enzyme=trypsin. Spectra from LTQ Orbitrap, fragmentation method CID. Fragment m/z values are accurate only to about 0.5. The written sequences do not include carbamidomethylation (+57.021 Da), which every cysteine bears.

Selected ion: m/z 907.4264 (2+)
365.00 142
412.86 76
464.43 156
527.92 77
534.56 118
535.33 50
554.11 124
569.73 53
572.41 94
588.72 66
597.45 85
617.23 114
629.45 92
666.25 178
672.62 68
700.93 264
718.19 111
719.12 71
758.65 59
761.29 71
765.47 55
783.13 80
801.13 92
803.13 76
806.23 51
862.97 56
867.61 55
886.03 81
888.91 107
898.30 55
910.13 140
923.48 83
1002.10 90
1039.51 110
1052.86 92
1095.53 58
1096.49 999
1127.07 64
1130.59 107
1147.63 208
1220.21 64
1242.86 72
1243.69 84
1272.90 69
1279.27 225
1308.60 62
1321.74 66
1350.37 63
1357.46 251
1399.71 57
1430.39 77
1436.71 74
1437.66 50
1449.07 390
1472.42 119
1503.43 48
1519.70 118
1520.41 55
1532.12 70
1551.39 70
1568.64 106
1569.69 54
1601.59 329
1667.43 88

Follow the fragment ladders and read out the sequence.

The precursor sits at m/z 907.4264 with charge 2+, so the neutral mass is 1812.838 Da.

Beginning at water plus a proton (19.018), read the y ions from the C-terminus:
y? 365.00: +345.98 = a gap consistent with C(+57.02) + W
y? 464.43: +99.43 = V
y? 666.25: +201.82 = a gap consistent with A + M, or D + S, or T + T
y? 910.13: +243.88 = a gap consistent with D + E, or F + P, or L/I + M, or M(+15.99) + P
y? 1039.51: +129.38 = E
y? 1096.49: +56.98 = G
y? 1243.69: +147.20 = F
y? 1357.46: +113.77 = N
y? 1472.42: +114.96 = D
y? 1601.59: +129.17 = E
MH+ exceeds the last y ion by 212.26, corresponding to a gap consistent with D + P, or L/I + V

b series | from N-terminus | start H+ (1.007):
b? 718.19: +717.18 = residues not identified by this step
b? 1279.27: +561.08 = residues not identified by this step
b? 1350.37: +71.10 = A
b? 1520.41: +170.04 = a gap consistent with A + V, or G + L/I
b? 1667.43: +147.02 = F
MH+ minus water minus the last b ion: 128.40 = K/Q

Joining the ladders at b 1279.27 and y 666.25: 130.67 = M
Joining the ladders at b 1520.41 and y 365.00: 70.56 = A

Reading, N- to C-terminus: {212.26}EDNFGE{243.88}MAVAF(K/Q) (unresolved stretches are given as masses).

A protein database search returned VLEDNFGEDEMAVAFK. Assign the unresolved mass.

VL accounts for the 212.26 gap (calc. 212.152).
DE accounts for the 243.88 gap (calc. 244.070).
The whole peptide comes to 1812.824 Da, against 1812.838 measured.

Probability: 99%
Annotation: 365.00 y3, 464.43 y4, 666.25 y6, 910.13 y8, 1039.51 y9, 1096.49 y10, 1243.69 y11, 1357.46 y12, 1472.42 y13, 1601.59 y14, 801.13 y14^2+, 718.19 b6, 1279.27 b11, 1350.37 b12, 1520.41 b14, 1667.43 b15, 554.11 b5-NH3, 1503.43 b14-NH3, 898.30 prec-H2O^2+